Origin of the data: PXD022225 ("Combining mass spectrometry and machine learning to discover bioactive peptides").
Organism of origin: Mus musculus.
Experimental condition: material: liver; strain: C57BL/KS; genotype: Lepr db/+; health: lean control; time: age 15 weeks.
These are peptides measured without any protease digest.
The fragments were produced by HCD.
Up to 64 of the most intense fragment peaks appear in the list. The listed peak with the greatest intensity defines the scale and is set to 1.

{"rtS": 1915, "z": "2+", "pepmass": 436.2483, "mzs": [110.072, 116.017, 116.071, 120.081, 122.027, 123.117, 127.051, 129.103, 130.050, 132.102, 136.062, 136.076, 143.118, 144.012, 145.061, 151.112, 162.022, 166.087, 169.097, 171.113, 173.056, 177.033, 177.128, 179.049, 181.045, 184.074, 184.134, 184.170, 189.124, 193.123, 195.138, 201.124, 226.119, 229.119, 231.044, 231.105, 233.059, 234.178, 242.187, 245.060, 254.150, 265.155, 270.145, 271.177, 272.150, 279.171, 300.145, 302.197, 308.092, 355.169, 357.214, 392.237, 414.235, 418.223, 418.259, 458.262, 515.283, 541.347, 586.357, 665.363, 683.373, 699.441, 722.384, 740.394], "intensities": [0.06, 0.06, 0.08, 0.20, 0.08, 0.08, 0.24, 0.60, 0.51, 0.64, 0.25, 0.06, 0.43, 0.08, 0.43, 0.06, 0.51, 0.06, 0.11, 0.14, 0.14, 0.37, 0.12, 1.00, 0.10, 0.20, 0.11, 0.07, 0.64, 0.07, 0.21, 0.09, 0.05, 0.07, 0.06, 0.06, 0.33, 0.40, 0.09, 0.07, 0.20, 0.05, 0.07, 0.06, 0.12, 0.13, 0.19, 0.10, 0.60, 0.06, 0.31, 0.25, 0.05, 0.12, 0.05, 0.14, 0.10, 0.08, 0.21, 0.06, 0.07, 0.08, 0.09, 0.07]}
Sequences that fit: {"GDLKTPAGL": "99%"}
Monoisotopic mass: 870.4811 Da
Error: +1.1 ppm
Bond coverage: 6 of 8
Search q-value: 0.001
Measured neutral mass: 870.482 Da
Residues whose order the peaks leave open: G1-D2, P6-A7
Explained peaks:
132.102	y1
145.061	a2
171.113	y2-H2O
173.056	b2
189.124	y2
226.119	internal-PAG
270.145	internal-TPA
357.214	y4
414.235	b4
458.262	y5
515.283	b5
586.357	y6
665.363	b7-H2O
683.373	b7
699.441	y7
722.384	b8-H2O
740.394	b8